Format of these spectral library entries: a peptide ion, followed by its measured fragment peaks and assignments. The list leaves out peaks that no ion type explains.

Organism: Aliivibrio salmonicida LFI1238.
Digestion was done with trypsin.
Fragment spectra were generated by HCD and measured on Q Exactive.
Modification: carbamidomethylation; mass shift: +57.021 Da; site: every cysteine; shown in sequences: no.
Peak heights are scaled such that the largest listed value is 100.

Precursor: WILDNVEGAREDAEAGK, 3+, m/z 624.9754
129.102:30 y1-H2O
130.086:13 y1-NH3
147.113:20 y1
159.092:42 immonium W
186.124:15 y2-H2O
201.123:10 internal LD-CO
204.134:33 y2
214.118:4 internal NV
229.118:10 internal LD
230.077:9 internal DN
272.175:100 a2
275.171:30 y3
300.170:14 b2
343.161:15 internal LDN
475.251:8 y5
502.244:6 y10^2
566.764:5 y11^2
616.299:6 y12^2
673.320:19 y13^2
730.833:19 y14^2
778.867:4 y15-NH3^2
787.375:41 y15^2
843.917:9 y16^2
1003.479:11 y10
1114.513:4 y11-H2O
1132.522:14 y11
Assignment confidence: 99%